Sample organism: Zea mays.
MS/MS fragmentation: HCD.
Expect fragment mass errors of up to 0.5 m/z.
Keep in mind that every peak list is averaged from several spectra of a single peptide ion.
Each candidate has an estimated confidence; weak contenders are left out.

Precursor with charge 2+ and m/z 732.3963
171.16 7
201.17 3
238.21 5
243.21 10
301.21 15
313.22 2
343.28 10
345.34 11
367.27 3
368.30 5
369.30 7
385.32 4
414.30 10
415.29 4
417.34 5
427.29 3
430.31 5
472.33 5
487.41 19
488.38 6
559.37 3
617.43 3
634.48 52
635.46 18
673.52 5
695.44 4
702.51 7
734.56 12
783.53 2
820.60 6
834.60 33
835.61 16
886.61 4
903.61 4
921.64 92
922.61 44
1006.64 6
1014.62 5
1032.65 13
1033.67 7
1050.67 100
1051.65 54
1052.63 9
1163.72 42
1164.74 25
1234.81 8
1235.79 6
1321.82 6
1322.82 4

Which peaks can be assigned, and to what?
* 345.34 = y3
* 487.41 = y5
* 634.48 = y6
* 367.27 = y7++
* 834.60 = y8
* 921.64 = y9
* 1050.67 = y10
* 1163.72 = y11
* 1234.81 = y12
* 1321.82 = y13
* 301.21 = b4
* 414.30 = b5
* 617.43 = y6-NH3
* 903.61 = y9-H2O
* 1032.65 = y10-H2O
* 415.29 = b5 M+1
* 488.38 = y5 M+1
* 635.46 = y6 M+1
* 835.61 = y8 M+1
* 922.61 = y9 M+1
* 1051.65 = y10 M+1
* 1164.74 = y11 M+1
* 1235.79 = y12 M+1
* 1322.82 = y13 M+1

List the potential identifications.
AASALESTVFAALGR
Confidence: firm